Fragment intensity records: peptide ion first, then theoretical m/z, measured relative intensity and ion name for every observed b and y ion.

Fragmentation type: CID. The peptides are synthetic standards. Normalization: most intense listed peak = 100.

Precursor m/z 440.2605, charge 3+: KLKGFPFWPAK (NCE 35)
147.113	7	y1
158.105	1	y3^2
214.155	1	b4^2
218.150	4	y2
251.145	4	y4^2
287.689	7	b5^2
315.203	44	y3
324.679	1	y5^2
336.216	17	b6^2
373.205	100	y6^2
409.750	34	b7^2
427.303	1	b4
475.250	1	y8^2
501.282	53	y4
502.789	29	b8^2
539.298	11	y9^2
551.316	2	b9^2
574.371	19	b5
586.834	13	b10^2
595.840	42	y10^2
648.350	24	y5
671.424	1	b6
745.403	16	y6
818.492	3	b7
892.472	1	y7
949.493	3	y8
1004.572	1	b8
1077.588	1	y9

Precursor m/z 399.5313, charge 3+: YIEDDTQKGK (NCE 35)
147.113	2	y1
204.134	1	y2
277.155	13	b2
281.171	7	y5^2
332.229	2	y3
338.685	18	y6^2
396.198	1	y7^2
406.197	1	b3
460.720	100	y8^2
497.230	1	b8^2
517.262	23	y9^2
521.224	5	b4
525.741	5	b9^2
561.336	1	y5
636.251	3	b5
676.362	1	y6
737.299	1	b6
791.389	1	y7
920.432	1	y8

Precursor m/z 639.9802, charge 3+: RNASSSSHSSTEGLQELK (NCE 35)
195.123	1	y3^2
215.114	1	b4^2
259.153	2	y4^2
260.197	15	y2
271.151	1	b2
302.146	1	b6^2
342.188	2	b3
344.205	1	y6^2
389.239	7	y3
414.191	38	b8^2
429.220	4	b4
457.707	58	b9^2
459.251	12	y8^2
501.223	11	b10^2
502.767	4	y9^2
516.253	7	b5
517.298	12	y4
546.283	5	y10^2
551.747	12	b11^2
614.812	30	y11^2
616.269	51	b12^2
630.382	13	y5
644.779	16	b13^2
658.328	6	y12^2
687.404	42	y6
690.317	51	b7
701.321	30	b14^2
701.844	30	y13^2
745.360	6	y14^2
765.351	35	b15^2
816.446	32	y7
824.395	6	y16^2
827.375	12	b8
829.872	100	b16^2
881.416	5	y17^2
886.414	34	b17^2
914.407	3	b9
917.494	26	y8
1001.440	2	b10
1004.526	43	y9
1091.558	45	y10
1102.487	1	b11
1228.617	1	y11
1231.530	1	b12
1401.635	1	b14
1402.681	1	y13

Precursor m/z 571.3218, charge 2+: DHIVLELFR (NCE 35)
175.119	3	y1
233.126	1	b4^2
253.093	51	b2
322.187	7	y2
339.203	1	y5^2
354.190	1	b6^2
366.177	52	b3
435.271	12	y3
445.279	1	y7^2
465.246	22	b4
484.266	1	b8^2
513.808	19	y8^2
564.314	23	y4
578.330	5	b5
677.398	44	y5
707.372	8	b6
776.466	100	y6
820.456	6	b7
889.551	65	y7
967.525	3	b8
1026.609	1	y8

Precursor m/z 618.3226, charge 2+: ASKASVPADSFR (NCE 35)
175.119	1	y1
287.171	5	b3
321.184	1	b7^2
322.187	2	y2
346.672	1	y6^2
356.703	1	b8^2
358.208	11	b4
396.206	1	y7^2
409.219	12	y3
414.217	1	b9^2
445.241	5	b5
457.733	1	b10^2
475.241	1	y9^2
524.246	1	y4
531.267	1	b11^2
539.288	24	y10^2
544.309	48	b6
582.804	6	y11^2
595.283	2	y5
641.362	1	b7
692.336	100	y6
712.399	1	b8
791.405	14	y7
827.426	9	b9
878.437	41	y8
914.458	1	b10
949.474	34	y9
1061.526	1	b11
1077.569	1	y10

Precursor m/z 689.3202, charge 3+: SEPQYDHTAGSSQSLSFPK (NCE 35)
217.082	3	b2
244.166	3	y2
296.179	1	y5^2
314.135	2	b3
339.695	1	y6^2
391.234	2	y3
429.175	1	b7^2
442.193	1	b4
447.240	2	y8^2
478.266	4	y4
515.217	4	b9^2
519.267	1	y10^2
543.728	1	b10^2
587.244	6	b11^2
591.350	2	y5
605.257	3	b5
605.309	3	y12^2
630.760	4	b12^2
678.382	11	y6
720.284	1	b6
731.352	1	y14^2
738.305	1	b14^2
806.441	4	y7
812.884	6	y15^2
838.363	6	b16^2
857.342	1	b7
876.913	3	y16^2
893.473	3	y8
911.898	6	b17^2
925.439	100	y17^2
958.390	1	b8
980.505	1	y9
1029.427	1	b9
1037.526	3	y10
1086.449	1	b10
1108.563	1	y11
1173.481	1	b11
1209.611	1	y12
1260.513	1	b12
1346.670	1	y13
1388.571	1	b13